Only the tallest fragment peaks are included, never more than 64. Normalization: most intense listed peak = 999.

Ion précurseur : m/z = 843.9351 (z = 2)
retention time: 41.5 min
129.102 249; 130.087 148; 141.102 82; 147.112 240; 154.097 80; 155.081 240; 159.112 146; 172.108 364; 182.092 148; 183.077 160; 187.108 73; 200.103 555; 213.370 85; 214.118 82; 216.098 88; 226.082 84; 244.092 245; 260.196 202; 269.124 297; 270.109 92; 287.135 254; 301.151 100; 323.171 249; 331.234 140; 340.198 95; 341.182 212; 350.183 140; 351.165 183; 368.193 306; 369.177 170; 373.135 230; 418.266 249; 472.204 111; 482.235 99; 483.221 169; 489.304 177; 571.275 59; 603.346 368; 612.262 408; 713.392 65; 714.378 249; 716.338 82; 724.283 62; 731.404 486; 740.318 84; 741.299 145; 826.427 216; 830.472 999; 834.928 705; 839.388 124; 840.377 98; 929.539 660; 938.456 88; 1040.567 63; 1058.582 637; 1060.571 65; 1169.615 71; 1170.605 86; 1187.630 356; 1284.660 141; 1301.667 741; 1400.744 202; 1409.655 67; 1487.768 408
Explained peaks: 830.472 is y8 | 1301.667 is y12 | 834.928 is precursor-18^2 | 929.539 is y9 | 1058.582 is y10 | 200.103 is b2 | 731.404 is y7 | 612.262 is b6-17 | 1487.768 is y14 | 603.346 is y6 | 172.108 is a2 | 1187.630 is y11 | 368.193 is b4-18 | 269.124 is b3-18 | 287.135 is b3 | 129.102 is y1-18 | 418.266 is y4 | 714.378 is y7-17 | 244.092 is internal-NE | 147.112 is y1 | 373.135 is internal-NEE | 260.196 is y2 | 1400.744 is y13 | 489.304 is y5 | 369.177 is b4-17 | 483.221 is b5-17 | 183.077 is b2-17 | 182.092 is b2-18 | 130.087 is y1-17 | 159.112 is internal-SV-28 | 741.299 is b7-17 | 331.234 is y3 | 839.388 is b8-18 | 472.204 is internal-VNEE | 301.151 is internal-SVN | 482.235 is b5-18 | 840.377 is b8-17 | 270.109 is b3-17 | 938.456 is b9-18 | 216.098 is internal-NE-28 | 1170.605 is y11-17 | 740.318 is b7-18 | 226.082 is internal-NE-18 | 214.118 is internal-VN | 187.108 is internal-SV | 1169.615 is y11-18 | 1409.655 is b14-18 | 713.392 is y7-18 | 1040.567 is y10-18
Match: QASVNEEVVQNASALK
Conf.: firm, 99%
Close rivals: none
Modifications: none | Formula: C70H119N21O27 | Calculated mass: 1685.8584 Da | Error: -1.6 ppm | Share of listed intensity explained: 86% | Backbone bonds with an ion: 14 of 15 | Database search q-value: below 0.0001 | Neutral mass: 1685.856 Da | Order not shown by the fragments: Q1-A2

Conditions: Derived from Maribacter sp. MAR_2009_72. Sample details: strain: MAR_2009_72 (DSM 29384); material: cells; medium: HaHa_100V with 0.3 g/L casamino acids; treatment: galactose; dose: 2 g/L; time: harvest at OD600 0.25. The digest was prepared with trypsin. Setup: Q Exactive HF, HCD.